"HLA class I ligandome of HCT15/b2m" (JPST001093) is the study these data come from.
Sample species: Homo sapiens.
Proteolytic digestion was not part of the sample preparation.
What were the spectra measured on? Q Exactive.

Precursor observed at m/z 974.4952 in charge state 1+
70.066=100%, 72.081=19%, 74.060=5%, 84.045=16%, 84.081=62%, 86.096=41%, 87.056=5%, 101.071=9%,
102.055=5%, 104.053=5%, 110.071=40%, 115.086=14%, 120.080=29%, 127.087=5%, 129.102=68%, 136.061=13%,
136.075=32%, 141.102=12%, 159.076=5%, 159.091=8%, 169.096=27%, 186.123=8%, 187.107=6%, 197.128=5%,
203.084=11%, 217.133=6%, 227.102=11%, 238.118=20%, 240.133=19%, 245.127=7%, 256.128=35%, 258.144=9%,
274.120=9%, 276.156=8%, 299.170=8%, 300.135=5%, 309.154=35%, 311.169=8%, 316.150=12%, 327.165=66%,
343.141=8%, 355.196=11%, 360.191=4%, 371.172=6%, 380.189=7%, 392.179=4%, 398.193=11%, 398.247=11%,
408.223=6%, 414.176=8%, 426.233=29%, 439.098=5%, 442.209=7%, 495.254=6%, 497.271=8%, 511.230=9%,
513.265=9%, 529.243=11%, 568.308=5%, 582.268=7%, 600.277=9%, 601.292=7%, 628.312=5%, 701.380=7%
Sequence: AMAPASAVSGL - almost certain, 99%
Cleavages seen: 7 of 10
Taxon: Homo sapiens
Neutral mass: 973.488 Da
Residues whose order the peaks leave open: A1-M2, S9-L11
Fragment ions: 276.156 [y3]; 701.380 [y8]; 203.084 [b2]; 274.120 [b3]; 371.172 [b4]; 442.209 [b5]; 529.243 [b6]; 600.277 [b7]; 258.144 [y3-H2O]; 511.230 [b6-H2O]; 582.268 [b7-H2O]; 238.118 [int PAS-H2O]; 240.133 [int APA]; 256.128 [int PAS]; 300.135 [int MAP]; 327.165 [int APAS]; 426.233 [int PASAV]; 513.265 [int PASAVS]; 70.066 [Imm-P]; 72.081 [Imm-V]; 86.096 [Imm-L/I]; 104.053 [Imm-M]